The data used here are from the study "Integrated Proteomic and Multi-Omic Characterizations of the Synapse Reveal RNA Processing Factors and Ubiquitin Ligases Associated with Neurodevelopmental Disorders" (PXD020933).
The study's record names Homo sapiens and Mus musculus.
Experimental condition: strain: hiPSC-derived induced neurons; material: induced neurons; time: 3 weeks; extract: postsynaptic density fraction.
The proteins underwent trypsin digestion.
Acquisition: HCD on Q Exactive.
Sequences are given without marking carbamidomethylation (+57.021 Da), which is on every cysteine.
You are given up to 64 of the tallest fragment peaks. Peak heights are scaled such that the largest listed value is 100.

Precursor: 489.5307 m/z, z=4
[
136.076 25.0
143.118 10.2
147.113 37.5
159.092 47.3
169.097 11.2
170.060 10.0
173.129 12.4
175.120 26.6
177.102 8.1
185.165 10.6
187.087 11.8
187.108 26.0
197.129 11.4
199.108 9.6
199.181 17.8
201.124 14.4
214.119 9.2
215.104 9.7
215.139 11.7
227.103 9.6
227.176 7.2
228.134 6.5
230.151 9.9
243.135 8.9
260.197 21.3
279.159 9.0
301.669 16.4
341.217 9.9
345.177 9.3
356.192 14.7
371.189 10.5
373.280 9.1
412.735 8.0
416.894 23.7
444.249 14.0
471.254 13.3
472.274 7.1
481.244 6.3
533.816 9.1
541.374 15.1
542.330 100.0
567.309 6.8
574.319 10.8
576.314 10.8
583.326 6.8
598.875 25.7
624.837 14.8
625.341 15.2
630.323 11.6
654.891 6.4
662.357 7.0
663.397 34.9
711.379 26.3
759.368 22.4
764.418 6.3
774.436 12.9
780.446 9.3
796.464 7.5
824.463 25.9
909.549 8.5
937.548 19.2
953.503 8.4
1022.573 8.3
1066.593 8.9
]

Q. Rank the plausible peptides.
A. TKDVWEIPRESLQLIK - 99%

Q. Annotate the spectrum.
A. y_9^2 542.330; imm(W) 159.092; y_1 147.113; y_11^2 663.397; int. PRESLQ 711.379; y_10^2 598.875; b_6 759.368; y_2 260.197; b_4 444.249; b_5 630.323; b_6-H2O^2 371.189; b_2 230.151; b_3 345.177; y_3 373.280; y_9-NH3^2 533.816; y_11-NH3^2 654.891

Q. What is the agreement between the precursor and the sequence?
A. Taking 489.5295 as the calculated m/z, the error equals +2.5 ppm.

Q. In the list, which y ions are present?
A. y1, y2, y3, y9, y10 and y11.

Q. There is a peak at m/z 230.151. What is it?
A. For m/z 230.151, the assignment is b_2: the first 2 residues (TK), charge 1+.